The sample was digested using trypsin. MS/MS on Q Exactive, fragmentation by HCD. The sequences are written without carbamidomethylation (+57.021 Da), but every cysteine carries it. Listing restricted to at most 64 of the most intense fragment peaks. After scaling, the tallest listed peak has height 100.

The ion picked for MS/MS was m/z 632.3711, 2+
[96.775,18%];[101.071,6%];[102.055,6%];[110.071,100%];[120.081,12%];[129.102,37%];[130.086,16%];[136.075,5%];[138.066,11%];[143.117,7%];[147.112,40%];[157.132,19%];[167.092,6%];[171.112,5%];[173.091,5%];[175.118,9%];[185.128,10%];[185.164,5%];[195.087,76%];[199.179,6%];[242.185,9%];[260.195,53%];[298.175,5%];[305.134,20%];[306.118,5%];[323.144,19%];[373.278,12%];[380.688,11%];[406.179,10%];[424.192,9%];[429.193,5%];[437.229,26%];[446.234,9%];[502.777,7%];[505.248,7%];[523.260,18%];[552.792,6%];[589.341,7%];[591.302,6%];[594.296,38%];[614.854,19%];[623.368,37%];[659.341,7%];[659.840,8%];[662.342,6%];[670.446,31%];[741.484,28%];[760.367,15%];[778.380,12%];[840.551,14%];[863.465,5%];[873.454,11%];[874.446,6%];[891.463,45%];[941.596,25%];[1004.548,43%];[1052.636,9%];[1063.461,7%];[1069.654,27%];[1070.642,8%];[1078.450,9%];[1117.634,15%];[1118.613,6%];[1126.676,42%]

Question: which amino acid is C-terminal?
K, that is, lysine.

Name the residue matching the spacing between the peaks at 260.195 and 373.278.
The gap comes to 113.083. The residue that fits is leucine or isoleucine (L/I), residue mass 113.084.

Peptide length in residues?
Length: 12 residues.

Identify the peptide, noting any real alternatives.
HGQTVAPSLILK
Match confidence: 99%

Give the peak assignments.
110.071: immonium H; 195.087: b2; 260.195: y2; 891.463: b9; 1004.548: b10; 1126.676: y11; 147.112: y1; 594.296: b6; 623.368: prec-H2O(2+); 129.102: y1-H2O; 670.446: y6; 741.484: y7; 1069.654: y10; 437.229: b9-H2O(2+); 941.596: y9; 305.134: b3-H2O; 323.144: b3; 523.260: b5; 130.086: y1-NH3; 1117.634: b11; 760.367: b8-H2O; 840.551: y8; 373.278: y3; 778.380: b8; 873.454: b9-H2O; 380.688: b8-H2O(2+); 406.179: b4-H2O; 1052.636: y10-NH3; 424.192: b4; 242.185: y2-H2O; 446.234: b9(2+); 505.248: b5-H2O; 502.777: b10(2+); 143.117: VA-CO internal; 167.092: a2; 101.071: immonium Q; 306.118: b3-NH3; 171.112: VA internal; 863.465: a9; 298.175: PSL internal

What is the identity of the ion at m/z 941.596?
The annotation at m/z 941.596 is y9, which stands for the last 9 residues (TVAPSLILK), charge 1+.

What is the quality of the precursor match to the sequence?
The mass error is -5.6 ppm, as the calculated m/z is 632.3746.

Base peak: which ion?
m/z 110.071 is immonium H: the immonium ion of histidine.